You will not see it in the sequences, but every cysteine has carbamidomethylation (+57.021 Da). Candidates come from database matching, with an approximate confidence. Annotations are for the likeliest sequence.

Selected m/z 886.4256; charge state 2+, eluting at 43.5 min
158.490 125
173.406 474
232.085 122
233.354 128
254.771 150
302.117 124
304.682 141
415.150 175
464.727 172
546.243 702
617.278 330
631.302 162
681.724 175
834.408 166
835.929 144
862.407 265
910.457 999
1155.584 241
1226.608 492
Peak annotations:
546.243	y5
617.278	y6
910.457	y9
862.407	b7
1155.584	b10
1226.608	b11
834.408	a7
415.150	int PDSD
Candidates:
1) YFPEPDLPPVAPDSDL: 60%
Precursor neutral mass: 1770.837 Da

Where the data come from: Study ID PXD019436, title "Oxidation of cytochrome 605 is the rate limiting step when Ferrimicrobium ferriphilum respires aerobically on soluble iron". Source species: Ferrimicrobium acidiphilum DSM 19497. Proteolysis was carried out with trypsin. These are HCD spectra acquired on Orbitrap Fusion.